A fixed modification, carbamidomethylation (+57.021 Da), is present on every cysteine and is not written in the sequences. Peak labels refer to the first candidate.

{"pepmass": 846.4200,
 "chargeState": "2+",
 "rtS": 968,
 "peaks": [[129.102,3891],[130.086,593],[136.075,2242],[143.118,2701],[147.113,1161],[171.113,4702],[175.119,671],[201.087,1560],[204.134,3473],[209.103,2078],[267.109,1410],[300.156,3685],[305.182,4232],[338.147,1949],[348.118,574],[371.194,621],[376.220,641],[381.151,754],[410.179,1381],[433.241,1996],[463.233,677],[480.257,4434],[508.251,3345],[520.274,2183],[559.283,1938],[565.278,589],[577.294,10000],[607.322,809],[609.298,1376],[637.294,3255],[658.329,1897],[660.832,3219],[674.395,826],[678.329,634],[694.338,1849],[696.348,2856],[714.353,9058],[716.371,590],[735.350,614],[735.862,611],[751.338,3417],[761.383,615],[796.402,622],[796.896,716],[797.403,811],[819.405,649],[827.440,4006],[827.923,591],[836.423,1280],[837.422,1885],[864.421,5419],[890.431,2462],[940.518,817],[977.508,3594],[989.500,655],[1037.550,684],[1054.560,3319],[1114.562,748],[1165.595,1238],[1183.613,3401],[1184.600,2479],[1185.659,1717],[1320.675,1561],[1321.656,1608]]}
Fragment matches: 147.113 (y1 +K); 204.134 (y2 +G); 305.182 (y3 +T); 376.220 (y4 +A); 433.241 (y5 +G); 520.274 (y6 +S); 577.294 (y7 +G); 714.353 (y8 +H); 827.440 (y9 +I); 940.518 (y10 +I); 1054.560 (y11 +N); 1183.613 (y12 +E); 1320.675 (y13 +H); 660.832 (y13(2+)); 696.348 (y14(2+) +A); 796.402 (y16(2+) +AE); 171.113 (b2 +VA); 300.156 (b3 +E); 371.194 (b4 +A); 508.251 (b5 +H); 637.294 (b6 +E); 751.338 (b7 +N); 864.421 (b8 +I); 977.508 (b9 +I); 1114.562 (b10 +H); 658.329 (b13(2+) +GSG); 129.102 (y1-H2O); 130.086 (y1-NH3); 559.283 (y7-H2O); 1037.550 (y11-NH3); 1165.595 (y12-H2O); 480.257 (b9-H2O(2+)); 735.350 (b15-H2O(2+)); 735.862 (b15-NH3(2+)); 143.118 (a2); 609.298 (a6); 836.423 (a8); 837.422 (p-NH3(2+)); 201.087 (internal AE); 209.103 (internal AH); 267.109 (internal HE); 338.147 (internal EAH); 381.151 (internal HEN)
Likeliest peptide: VAEAHENIIHGSGATGK at M+1
P(correct): 90%
Modifications: none; Cleavages seen: 16 of 16; Organism: Homo sapiens; Measured neutral mass: 1690.825 Da (M+1 peak); Residues whose order the peaks leave open: none

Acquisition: Material from Homo sapiens was analysed. Conditions of this sample: material: lung tissue; clinical group: lung squamous cell carcinoma tumor; method: label-free LC-MS/MS, Q Exactive, basic reversed-phase fractionation; fraction: bRPLC fraction 07. The digestion used trypsin. Method used for fragmentation: HCD.